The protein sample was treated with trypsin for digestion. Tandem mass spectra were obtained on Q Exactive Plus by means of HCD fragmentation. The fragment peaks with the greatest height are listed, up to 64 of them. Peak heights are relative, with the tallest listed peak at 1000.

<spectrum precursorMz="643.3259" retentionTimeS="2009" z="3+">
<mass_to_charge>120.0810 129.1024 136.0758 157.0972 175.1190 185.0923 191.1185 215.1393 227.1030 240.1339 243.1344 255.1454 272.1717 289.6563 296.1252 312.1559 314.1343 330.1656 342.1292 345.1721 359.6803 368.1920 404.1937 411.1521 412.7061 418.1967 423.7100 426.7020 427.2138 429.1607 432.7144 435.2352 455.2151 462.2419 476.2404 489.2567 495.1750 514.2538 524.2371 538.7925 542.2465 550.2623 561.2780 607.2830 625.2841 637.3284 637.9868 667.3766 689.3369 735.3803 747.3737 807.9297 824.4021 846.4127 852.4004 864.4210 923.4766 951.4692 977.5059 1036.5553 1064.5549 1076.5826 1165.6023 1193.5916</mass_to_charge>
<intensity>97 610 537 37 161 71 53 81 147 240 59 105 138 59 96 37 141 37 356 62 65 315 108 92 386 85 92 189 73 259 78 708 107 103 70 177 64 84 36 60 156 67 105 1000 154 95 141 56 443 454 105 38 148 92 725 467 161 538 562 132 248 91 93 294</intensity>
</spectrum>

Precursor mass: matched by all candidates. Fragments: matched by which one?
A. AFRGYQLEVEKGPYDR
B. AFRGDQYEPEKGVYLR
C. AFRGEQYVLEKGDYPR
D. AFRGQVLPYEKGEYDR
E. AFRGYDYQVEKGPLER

Pick C, AFRGEQYVLEKGDYPR.

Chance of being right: 0.99
Matched peaks: 175.1190 y1 | 272.1717 y2 | 435.2352 y3 | 550.2623 y4 | 607.2830 y5 | 735.3803 y6 | 368.1920 y6++ | 864.4210 y7 | 432.7144 y7++ | 977.5059 y8 | 489.2567 y8++ | 1076.5826 y9 | 538.7925 y9++ | 561.2780 b5 | 689.3369 b6 | 345.1721 b6++ | 852.4004 b7 | 426.7020 b7++ | 951.4692 b8 | 476.2404 b8++ | 1064.5549 b9 | 1193.5916 b10 | 747.3737 b13++ | 255.1454 y2-NH3 | 359.6803 y6-NH3++ | 846.4127 y7-H2O | 423.7100 y7-H2O++ | 191.1185 a2 | 824.4021 a7 | 923.4766 a8 | 1036.5553 a9 | 1165.6023 a10 | 637.3284 prec-H2O+++ | 215.1393 int(LE-CO) | 243.1344 int(LE) | 120.0810 Imm-F | 136.0758 Imm-Y